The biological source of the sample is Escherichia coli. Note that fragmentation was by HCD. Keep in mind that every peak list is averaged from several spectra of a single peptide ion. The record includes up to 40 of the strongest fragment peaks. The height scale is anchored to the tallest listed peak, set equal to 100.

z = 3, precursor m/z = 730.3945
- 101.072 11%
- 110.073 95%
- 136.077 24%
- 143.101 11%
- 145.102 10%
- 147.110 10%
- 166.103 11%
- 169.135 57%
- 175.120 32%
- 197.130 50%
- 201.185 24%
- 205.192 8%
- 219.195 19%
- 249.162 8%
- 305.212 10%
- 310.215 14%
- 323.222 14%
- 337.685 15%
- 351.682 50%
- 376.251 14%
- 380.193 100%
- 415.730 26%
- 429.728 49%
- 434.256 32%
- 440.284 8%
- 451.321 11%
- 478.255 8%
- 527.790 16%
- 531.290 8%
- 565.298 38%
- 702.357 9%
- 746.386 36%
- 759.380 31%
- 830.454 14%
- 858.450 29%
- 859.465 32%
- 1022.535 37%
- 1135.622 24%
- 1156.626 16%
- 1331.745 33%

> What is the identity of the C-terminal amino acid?
It is arginine (R).

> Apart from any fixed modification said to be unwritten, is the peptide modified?
Yes, the following: an iTRAQ 8-plex tag on the N-terminus.

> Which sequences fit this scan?
1. [iTRAQ8plex]-EMHGVPVIYLSQLNER (prob. 99%)

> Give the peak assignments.
101.072 [Q immonium] | 110.073 [H immonium] | 136.077 [Y immonium] | 169.135 [VP-CO internal] | 175.120 [y1] | 197.130 [VP internal] | 305.212 [tag ion] | 310.215 [PVI internal] | 351.682 [b3²⁺] | 380.193 [b4²⁺] | 429.728 [b5²⁺] | 434.256 [b1] | 478.255 [b6²⁺] | 527.790 [b7²⁺] | 531.290 [y4] | 565.298 [b2] | 702.357 [b3] | 746.386 [y6] | 759.380 [b4] | 830.454 [a5] | 858.450 [b5] | 859.465 [y7] | 1022.535 [y8] | 1135.622 [y9] | 1331.745 [y11]

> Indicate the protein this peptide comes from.
UDP-N-acetylmuramoyl-L-alanyl-D-glutamate--2,6-diaminopimelate ligase (murE, P22188), residues 78 to 93.

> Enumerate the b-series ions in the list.
b1, b2, b3, b4, b5, b6 and b7.

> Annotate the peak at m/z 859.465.
Ion: y7. m/z: 859.465. Corresponds to the last 7 residues (LSQLNER), charge 1+.